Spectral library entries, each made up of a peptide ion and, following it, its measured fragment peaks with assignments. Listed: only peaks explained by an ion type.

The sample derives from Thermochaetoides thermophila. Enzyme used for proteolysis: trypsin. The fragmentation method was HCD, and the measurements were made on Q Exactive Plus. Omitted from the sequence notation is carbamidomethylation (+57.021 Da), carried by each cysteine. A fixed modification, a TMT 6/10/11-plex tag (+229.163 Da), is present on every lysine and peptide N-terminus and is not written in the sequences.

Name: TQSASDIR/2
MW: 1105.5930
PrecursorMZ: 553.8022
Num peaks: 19
158.092 2 y1-NH3
175.118 12 y1
230.169 9 intact tag
271.176 4 y2-NH3
288.202 97 y2
303.222 1 a1
331.217 4 b1
459.274 3 b2
544.796 3 parent-H2O++
545.296 4 parent-H2O++ M+1
546.306 4 b3
589.348 1 a4
617.343 4 b4
648.330 2 y6
704.377 4 b5
776.387 4 y7
801.393 5 b6-H2O
819.402 100 b6
932.484 3 b7
Certainty: high

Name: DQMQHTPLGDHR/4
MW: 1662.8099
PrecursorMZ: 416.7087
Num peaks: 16
104.052 11 imm(M)
110.071 91 imm(H)
156.592 14 y2++
175.118 64 y1
230.169 100 intact tag
312.177 97 y2
345.196 39 b1
435.209 12 b5++
445.261 13 a2
464.220 11 int QHTP
473.254 49 b2
484.225 32 y4
597.311 14 y5
604.294 26 b3
694.362 20 y6
732.353 35 b4
Certainty: high

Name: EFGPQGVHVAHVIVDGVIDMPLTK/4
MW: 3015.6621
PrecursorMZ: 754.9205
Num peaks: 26
110.071 8 imm(H)
120.080 9 imm(F)
183.149 11 int PL-CO
211.143 8 int PL
230.170 20 intact tag
335.229 8 y4-H2O++
344.232 21 y4++
376.274 54 y1
463.579 8 b11+++
477.322 43 y2
496.602 12 b12+++
534.298 9 b13+++
590.407 18 y3
605.662 12 b15+++
624.668 28 b16+++
687.459 100 y4
694.866 45 b11++
744.400 51 b12++
800.942 33 b13++
818.501 9 y5
850.477 17 b14++
907.990 21 b15++
933.525 17 y6
936.498 32 b16++
986.036 19 b17++
1100.090 28 b19++
Certainty: high